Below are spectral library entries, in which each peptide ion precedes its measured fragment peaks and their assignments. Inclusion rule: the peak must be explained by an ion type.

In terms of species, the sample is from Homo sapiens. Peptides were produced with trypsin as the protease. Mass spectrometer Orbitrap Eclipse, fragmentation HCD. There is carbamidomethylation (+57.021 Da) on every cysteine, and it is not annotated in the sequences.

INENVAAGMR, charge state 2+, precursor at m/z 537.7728
158.092 -> I=6 y1-NH3
175.118 -> I=35 y1
200.101 -> I=5 internal AAG
200.139 -> I=7 a2
211.107 -> I=16 b2-NH3
226.083 -> I=9 internal NE-H2O
228.134 -> I=38 b2
244.092 -> I=18 internal NE
343.162 -> I=7 internal ENV
357.178 -> I=13 b3
363.182 -> I=21 y3
434.219 -> I=35 y4
457.203 -> I=8 internal NENV
471.219 -> I=8 b4
481.232 -> I=7 y9 2+
505.257 -> I=100 y5
529.260 -> I=11 prec-NH3 2+
604.325 -> I=38 y6
624.302 -> I=4 b6-NH3
701.349 -> I=6 y7-NH3
718.368 -> I=55 y7
829.407 -> I=5 y8-H2O
847.413 -> I=87 y8
944.426 -> I=10 y9-NH3
961.456 -> I=52 y9
Match probability: 0.99

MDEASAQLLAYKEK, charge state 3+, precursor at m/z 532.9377
129.102 -> I=69 y1-H2O
130.086 -> I=6 y1-NH3
136.075 -> I=17 imm. Y
147.113 -> I=14 y1
159.075 -> I=6 internal AS
200.103 -> I=7 internal AQ
217.081 -> I=20 internal DE-CO
219.080 -> I=36 a2
245.077 -> I=46 internal DE
247.075 -> I=53 b2
258.143 -> I=16 y2-H2O
276.156 -> I=20 y2
287.136 -> I=13 internal SAQ
292.166 -> I=10 internal YK
316.113 -> I=21 internal DEA
358.174 -> I=7 internal ASAQ
376.120 -> I=10 b3
386.242 -> I=9 y3-H2O
404.252 -> I=23 y3
492.245 -> I=10 internal AYKE
516.179 -> I=9 b5-H2O
523.297 -> I=96 y9-H2O 2+
567.315 -> I=32 y4
575.832 -> I=18 y10 2+
611.347 -> I=35 y11 2+
638.354 -> I=77 y5
666.864 -> I=17 y12-H2O 2+
675.864 -> I=44 y12 2+
724.380 -> I=10 y13-H2O 2+
733.380 -> I=100 y13 2+
751.433 -> I=61 y6
846.363 -> I=9 b8
864.518 -> I=35 y7
975.569 -> I=12 y8-NH3
992.569 -> I=17 y8
1063.615 -> I=16 y9
1150.636 -> I=16 y10
Match probability: 0.99

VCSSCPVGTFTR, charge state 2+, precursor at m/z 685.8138
133.042 -> I=10 imm. C(cam)
158.091 -> I=1 y1-NH3
169.133 -> I=4 internal PV-CO
175.118 -> I=7 y1
197.130 -> I=2 internal PV
220.075 -> I=3 internal CS-CO
230.058 -> I=2 internal CS-H2O
232.111 -> I=14 a2
248.070 -> I=8 internal CS
254.150 -> I=1 internal PVG
259.141 -> I=2 y2-NH3
260.106 -> I=36 b2
276.166 -> I=3 y2
317.092 -> I=8 internal CSS-H2O
329.129 -> I=4 b3-H2O
335.103 -> I=5 internal CSS
347.139 -> I=7 b3
355.200 -> I=1 internal PVGT
357.160 -> I=2 internal CPV
389.213 -> I=3 y7 2+
406.204 -> I=2 y3-NH3
416.163 -> I=7 b4-H2O
423.237 -> I=5 y3
434.172 -> I=3 b4
469.234 -> I=3 y8 2+
495.133 -> I=3 internal CSSC
524.283 -> I=4 y4
547.266 -> I=3 y10-H2O 2+
564.285 -> I=1 y5-NH3
576.196 -> I=2 b5-H2O
581.306 -> I=26 y5
594.207 -> I=4 b5
627.274 -> I=3 y11-H2O 2+
636.283 -> I=8 y11 2+
680.373 -> I=6 y6
691.258 -> I=1 b6
759.419 -> I=2 y7-H2O
760.410 -> I=5 y7-NH3
762.334 -> I=1 a7
777.429 -> I=100 y7
790.323 -> I=1 b7
920.423 -> I=1 y8-NH3
937.458 -> I=26 y8
1024.491 -> I=32 y9
1093.501 -> I=5 y10-H2O
1111.521 -> I=99 y10
1271.556 -> I=5 y11
Match probability: 0.99

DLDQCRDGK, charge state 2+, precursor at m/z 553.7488
129.102 -> I=37 y1-H2O
130.086 -> I=11 y1-NH3
133.042 -> I=4 imm. C(cam)
147.113 -> I=19 y1
186.125 -> I=5 y2-H2O
201.124 -> I=100 a2
204.135 -> I=29 y2
229.119 -> I=17 b2
319.162 -> I=3 y3
344.146 -> I=6 b3
373.177 -> I=7 y6-H2O 2+
373.669 -> I=9 y6-NH3 2+
382.181 -> I=10 y6 2+
439.696 -> I=20 y7 2+
496.241 -> I=8 y8 2+
560.225 -> I=6 internal DQCR
617.286 -> I=10 y5-H2O
635.293 -> I=24 y5
746.329 -> I=13 y6-NH3
763.355 -> I=24 y6
788.332 -> I=6 b6
860.379 -> I=5 y7-H2O
861.356 -> I=10 y7-NH3
878.381 -> I=44 y7
903.362 -> I=19 b7
Match probability: 0.99